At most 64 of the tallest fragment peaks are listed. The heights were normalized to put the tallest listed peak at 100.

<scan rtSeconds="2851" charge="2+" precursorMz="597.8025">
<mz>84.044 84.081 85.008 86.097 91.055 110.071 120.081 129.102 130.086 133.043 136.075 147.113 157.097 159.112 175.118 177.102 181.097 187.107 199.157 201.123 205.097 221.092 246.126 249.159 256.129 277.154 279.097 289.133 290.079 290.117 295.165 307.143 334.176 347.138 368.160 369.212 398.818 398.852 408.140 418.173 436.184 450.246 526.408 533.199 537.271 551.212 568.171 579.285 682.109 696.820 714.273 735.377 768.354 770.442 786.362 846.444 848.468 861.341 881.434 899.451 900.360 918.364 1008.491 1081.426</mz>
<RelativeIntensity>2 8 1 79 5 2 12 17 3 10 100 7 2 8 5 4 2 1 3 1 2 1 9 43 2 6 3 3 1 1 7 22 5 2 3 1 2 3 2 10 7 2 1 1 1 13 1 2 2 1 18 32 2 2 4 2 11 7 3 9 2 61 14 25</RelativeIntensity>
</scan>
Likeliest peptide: SVC[Carbamidomethyl]IGVEQFR (90%)
PTMs: carbamidomethylation on C3 | Theoretical neutral mass: 1193.5863 Da | Explained intensity: 29% | Backbone bonds with an ion: 6 of 9 | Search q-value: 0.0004 | Protein: Protein transport protein Sec24B (A0A5K4F275) | Protein positions: 792-801 | Species: Schistosoma mansoni | Measured neutral mass: 1193.590 Da | Order not fixed by the main ion series: S1-V2, G5-V6, Q8-F9
Matched peaks:
84.044	imm E-H2O
86.097	imm L/I
120.081	imm F
133.043	imm C(cam)
159.112	a2
175.118	y1
187.107	b2
347.138	b3
450.246	y3
579.285	y4
735.377	y6
848.468	y7
1008.491	y8
Likely also present: IYGFYDEC[Carbamidomethyl]K, charge 2, m/z 597.76; its peaks: y1 147.113, b2 277.154, y2 307.143, b3 334.176, y3 436.184, y4 551.212, y5 714.273, y6 861.341, y7 918.364, y8 1081.426

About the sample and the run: The sample comes from Schistosoma mansoni. Experimental condition: material: esophageal fragment of adult worm; time: adult, 45 days after mouse infection. Proteins were digested with trypsin. These spectra were measured on Q Exactive HF.